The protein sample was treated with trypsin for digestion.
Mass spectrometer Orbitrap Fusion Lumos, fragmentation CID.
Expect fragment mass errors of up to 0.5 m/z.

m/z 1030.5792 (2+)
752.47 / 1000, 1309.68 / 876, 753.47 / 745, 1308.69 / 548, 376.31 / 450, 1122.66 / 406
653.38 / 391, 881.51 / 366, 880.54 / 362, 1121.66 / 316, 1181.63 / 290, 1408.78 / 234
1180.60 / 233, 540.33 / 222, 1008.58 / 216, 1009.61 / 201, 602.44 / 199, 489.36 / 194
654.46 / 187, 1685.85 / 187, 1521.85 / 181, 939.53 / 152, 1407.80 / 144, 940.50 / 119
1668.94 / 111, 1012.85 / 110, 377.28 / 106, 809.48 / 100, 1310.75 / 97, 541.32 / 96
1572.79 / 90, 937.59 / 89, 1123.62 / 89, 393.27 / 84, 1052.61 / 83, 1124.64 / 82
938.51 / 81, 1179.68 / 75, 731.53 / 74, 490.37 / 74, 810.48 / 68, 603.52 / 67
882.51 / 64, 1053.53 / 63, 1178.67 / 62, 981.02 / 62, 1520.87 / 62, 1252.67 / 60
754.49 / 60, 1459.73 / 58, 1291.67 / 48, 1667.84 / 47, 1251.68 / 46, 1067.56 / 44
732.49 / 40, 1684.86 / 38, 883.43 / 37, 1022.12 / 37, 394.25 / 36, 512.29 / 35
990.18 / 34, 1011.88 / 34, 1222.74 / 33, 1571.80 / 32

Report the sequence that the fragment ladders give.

Taking the precursor at m/z 1030.5792 with its charge of 2+, we get a neutral mass of 2059.144 Da.

Start at 19.018 (water plus a proton) and follow the y series from the C-terminus:
y1 376.31: +357.29 = K(+229.16)
y2 489.36: +113.05 = L/I
y3 602.44: +113.08 = L/I
y4 731.53: +129.09 = E
y 882.51: +150.98 = unidentified residues
y 939.53: +57.02 = G
y 1052.61: +113.08 = L/I
y 1123.62: +71.01 = A
y 1180.60: +56.98 = G
y 1251.68: +71.08 = A
y 1308.69: +57.01 = G
y 1407.80: +99.11 = V
y 1520.87: +113.07 = L/I
End of the y ladder to MH+: 539.28 = a gap, perhaps F + Y, or M(+15.99) + Y, after taking off the terminal +229.16

b-ion ladder, read starting at the N-terminus, from a single proton (1.007):
b1 393.27: +392.26 = Y with the terminal +229.16
b2 540.33: +147.06 = F
b3 653.38: +113.05 = L/I
b4 752.47: +99.09 = V
b5 809.48: +57.01 = G
b6 880.54: +71.06 = A
b7 937.59: +57.05 = G
b8 1008.58: +70.99 = A
b9 1121.66: +113.08 = L/I
b10 1178.67: +57.01 = G
b 1571.80: +393.13 = unidentified residues
b 1684.86: +113.06 = L/I
Taking water and the last b ion from MH+ leaves 357.28 = K(+229.16)

From these steps alone: [+229.1629]-YFLVGAGALG[150.98]ELLK[+229.1629]. Read L as L or I.

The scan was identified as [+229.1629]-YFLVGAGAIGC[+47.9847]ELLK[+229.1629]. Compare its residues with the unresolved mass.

150.98: C[+47.9847], 150.994 by calculation
Whole peptide: calculated 2059.143 Da, measured 2059.144.

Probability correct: 0.90
Matched peaks: 376.31 [y1]; 489.36 [y2]; 602.44 [y3]; 731.53 [y4]; 882.51 [y5]; 939.53 [y6]; 1052.61 [y7]; 1123.62 [y8]; 1180.60 [y9]; 1251.68 [y10]; 1308.69 [y11]; 1407.80 [y12]; 1520.87 [y13]; 393.27 [b1]; 540.33 [b2]; 653.38 [b3]; 752.47 [b4]; 809.48 [b5]; 880.54 [b6]; 937.59 [b7]; 1008.58 [b8]; 1121.66 [b9]; 1178.67 [b10]; 1571.80 [b13]; 1684.86 [b14]; 1291.67 [y11-NH3]; 512.29 [a2]; 377.28 [y1 M+1]; 490.37 [y2 M+1]; 541.32 [b2 M+1]; 603.52 [y3 M+1]; 654.46 [b3 M+1]; 732.49 [y4 M+1]; 810.48 [b5 M+1]; 883.43 [y5 M+1]; 1053.53 [y7 M+1]